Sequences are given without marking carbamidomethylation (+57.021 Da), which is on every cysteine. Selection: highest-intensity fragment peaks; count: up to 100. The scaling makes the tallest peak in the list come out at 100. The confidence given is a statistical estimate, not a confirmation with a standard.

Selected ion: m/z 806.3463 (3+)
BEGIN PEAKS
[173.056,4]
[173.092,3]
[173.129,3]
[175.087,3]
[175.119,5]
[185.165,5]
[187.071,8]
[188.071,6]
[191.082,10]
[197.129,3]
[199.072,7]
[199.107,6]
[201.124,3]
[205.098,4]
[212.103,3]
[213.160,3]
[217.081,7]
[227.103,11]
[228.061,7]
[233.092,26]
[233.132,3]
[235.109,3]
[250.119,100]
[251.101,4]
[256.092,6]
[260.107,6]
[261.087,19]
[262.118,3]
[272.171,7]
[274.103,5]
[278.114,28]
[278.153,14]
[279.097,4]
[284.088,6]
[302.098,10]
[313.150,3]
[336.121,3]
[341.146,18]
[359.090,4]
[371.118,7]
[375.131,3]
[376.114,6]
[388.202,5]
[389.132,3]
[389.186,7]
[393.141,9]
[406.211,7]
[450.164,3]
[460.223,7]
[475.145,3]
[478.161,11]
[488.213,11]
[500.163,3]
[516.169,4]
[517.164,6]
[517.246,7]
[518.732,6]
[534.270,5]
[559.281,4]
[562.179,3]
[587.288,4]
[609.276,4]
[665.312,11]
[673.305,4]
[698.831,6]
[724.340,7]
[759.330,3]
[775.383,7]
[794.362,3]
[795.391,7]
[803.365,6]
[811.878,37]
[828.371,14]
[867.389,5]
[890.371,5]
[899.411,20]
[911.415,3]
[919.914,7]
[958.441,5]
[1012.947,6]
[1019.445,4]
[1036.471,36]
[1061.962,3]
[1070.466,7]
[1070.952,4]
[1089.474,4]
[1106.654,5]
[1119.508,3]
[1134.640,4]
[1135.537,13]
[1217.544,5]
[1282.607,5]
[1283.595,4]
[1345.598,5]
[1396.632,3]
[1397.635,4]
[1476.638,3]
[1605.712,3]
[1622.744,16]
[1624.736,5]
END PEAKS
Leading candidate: NYDGESEPENFVHAYMQQMK
Match probability: 0.99
PTMs: none | Theoretical neutral mass: 2416.0100 Da | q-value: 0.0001 | Protein's organism: Caenorhabditis elegans | Observed mass: 2416.017 Da | Order not fixed by the main ion series: N1-Y2, S6-E7, P8-E9, M19-K20
Interpreted peaks: 173.056 internal-DG, 187.071 internal-GE, 199.072 internal-ES-H2O, 199.107 internal-EP-CO, 217.081 internal-ES, 227.103 internal-EP, 235.109 internal-AY, 250.119 a(2), 251.101 internal-YD-CO, 256.092 internal-GES-H2O, 260.107 b(2)-H2O, 261.087 b(2)-NH3, 262.118 internal-NF, 274.103 internal-GES, 278.114 b(2), 278.153 y(2), 279.097 internal-YD, 284.088 internal-DGE-H2O, 302.098 internal-DGE, 336.121 internal-YDG, 341.146 internal-PEN, 375.131 b(3)-H2O, 376.114 b(3)-NH3, 388.202 y(3)-H2O, 389.132 internal-DGES, 389.186 y(3)-NH3, 393.141 b(3), 406.211 y(3), 450.164 b(4), 488.213 internal-PENF, 517.246 y(4)-NH3, 518.732 y(8)++, 534.270 y(4), 562.179 b(5)-NH3, 665.312 y(5), 698.831 y(11)++, 724.340 internal-PENFVH, 803.365 y(13)-NH3++, 811.878 y(13)++, 828.371 y(6), 867.389 y(14)-H2O++, 899.411 y(7), 919.914 y(15)++, 1012.947 y(17)++, 1019.445 y(8)-NH3, 1036.471 y(8), 1070.466 y(18)++, 1135.537 y(9), 1282.607 y(10), 1605.712 y(13)-NH3, 1622.744 y(13)

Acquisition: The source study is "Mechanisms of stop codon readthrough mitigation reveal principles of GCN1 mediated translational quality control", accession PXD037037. The study covers Caenorhabditis elegans and Homo sapiens. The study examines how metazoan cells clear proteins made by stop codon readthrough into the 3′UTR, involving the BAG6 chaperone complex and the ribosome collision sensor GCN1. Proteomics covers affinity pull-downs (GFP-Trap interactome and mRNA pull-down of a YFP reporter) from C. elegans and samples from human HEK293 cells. Digestion: trypsin. The spectra come from Q Exactive HF, and fragmentation was by HCD.